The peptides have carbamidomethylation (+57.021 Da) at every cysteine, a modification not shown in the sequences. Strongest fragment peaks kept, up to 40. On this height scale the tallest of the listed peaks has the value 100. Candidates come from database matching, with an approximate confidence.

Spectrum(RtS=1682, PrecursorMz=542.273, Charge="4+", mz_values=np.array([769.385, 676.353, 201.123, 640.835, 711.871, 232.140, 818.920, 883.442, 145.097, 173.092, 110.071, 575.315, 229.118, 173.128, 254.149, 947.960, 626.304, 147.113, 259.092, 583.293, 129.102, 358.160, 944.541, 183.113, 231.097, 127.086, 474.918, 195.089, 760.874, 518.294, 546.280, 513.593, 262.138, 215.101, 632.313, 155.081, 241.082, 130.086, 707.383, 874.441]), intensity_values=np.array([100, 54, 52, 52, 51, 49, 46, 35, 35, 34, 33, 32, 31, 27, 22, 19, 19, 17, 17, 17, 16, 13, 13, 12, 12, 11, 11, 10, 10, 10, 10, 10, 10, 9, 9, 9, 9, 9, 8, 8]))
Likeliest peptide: ATVEEVDAAMNARPHKVDGR (confidence 98%)
Intensity explained: 85%
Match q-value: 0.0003
Neutral mass: 2165.063 Da
Termini: one end was not made by the enzyme
Labelled peaks: 110.071 is imm. H; 145.097 is a2; 155.081 is b2-18; 173.092 is b2; 173.128 is int. TV-28; 183.113 is int. TV-18; 201.123 is int. TV; 215.101 is int. VD; 229.118 is int. VE; 231.097 is int. EE-28; 232.140 is y2; 241.082 is int. EE-18; 254.149 is b3-18; 259.092 is int. EE; 358.160 is int. VEE; 474.918 is y13^3; 518.294 is y9^2; 546.280 is y15^3; 575.315 is y10^2; 632.313 is y17^3; 640.835 is y11^2; 676.353 is y12^2; 711.871 is y13^2; 760.874 is y14-17^2; 769.385 is y14^2; 818.920 is y15^2; 874.441 is y16-18^2; 883.442 is y16^2; 947.960 is y17^2

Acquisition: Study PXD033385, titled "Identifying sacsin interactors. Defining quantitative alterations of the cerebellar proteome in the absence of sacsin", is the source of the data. The study covers Homo sapiens and Mus musculus. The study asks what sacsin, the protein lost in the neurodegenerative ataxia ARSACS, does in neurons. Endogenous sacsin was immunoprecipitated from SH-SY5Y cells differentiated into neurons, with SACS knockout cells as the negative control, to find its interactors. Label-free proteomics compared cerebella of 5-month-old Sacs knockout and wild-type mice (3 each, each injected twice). Sample conditions: strain: C57BL/6; material: cerebellum; genotype: Sacs knockout; extract: whole tissue lysate (8 M urea); method: Orbitrap Exploris 480. Digested with trypsin. The technique used to fragment the peptides was HCD.